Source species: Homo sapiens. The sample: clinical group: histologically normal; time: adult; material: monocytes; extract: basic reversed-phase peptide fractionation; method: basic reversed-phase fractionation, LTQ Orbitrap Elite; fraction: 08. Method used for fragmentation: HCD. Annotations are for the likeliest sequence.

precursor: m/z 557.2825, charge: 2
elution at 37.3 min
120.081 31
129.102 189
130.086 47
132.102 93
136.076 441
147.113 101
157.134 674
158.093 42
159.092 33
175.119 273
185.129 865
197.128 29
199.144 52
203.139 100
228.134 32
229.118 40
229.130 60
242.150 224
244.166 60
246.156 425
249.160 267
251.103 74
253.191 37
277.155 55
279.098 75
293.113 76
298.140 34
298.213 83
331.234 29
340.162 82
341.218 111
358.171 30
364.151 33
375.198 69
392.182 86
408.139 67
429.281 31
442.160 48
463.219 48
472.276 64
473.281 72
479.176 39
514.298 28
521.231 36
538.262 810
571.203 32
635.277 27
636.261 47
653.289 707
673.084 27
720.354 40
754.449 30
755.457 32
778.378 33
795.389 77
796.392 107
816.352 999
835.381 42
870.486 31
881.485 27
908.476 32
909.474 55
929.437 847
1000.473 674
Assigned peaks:
175.119,y1 +R
246.156,y2 +A
375.198,y3 +E
538.262,y4 +Y
653.289,y5 +D
816.352,y6 +Y
929.437,y7 +L
1000.473,y8 +A
185.129,b2 +IA
298.213,b3 +L
158.093,y1-NH3
229.130,y2-NH3
358.171,y3-NH3
521.231,y4-NH3
635.277,y5-H2O
636.261,y5-NH3
157.134,a2
249.160,int. LY-CO
251.103,int. YD-CO
277.155,int. LY
279.098,int. YD
293.113,int. YE
364.151,int. YEA
392.182,int. LYD
408.139,int. DYE
442.160,int. YDY
463.219,int. ALYD
479.176,int. DYEA
571.203,int. YDYE
136.076,Y immonium
Peptide call: IALYDYEAR
Confidence in the match: 0.99
Also possible: -
Calculated monoisotopic mass: 1112.5502 Da | Mass error: +0.2 ppm | Share of listed intensity explained: 80% | Cleavages seen: 8 of 8 | Protein match: Tyrosine-protein kinase Fgr (FGR, P09769) | Protein positions: 83-91 | Taxon: Homo sapiens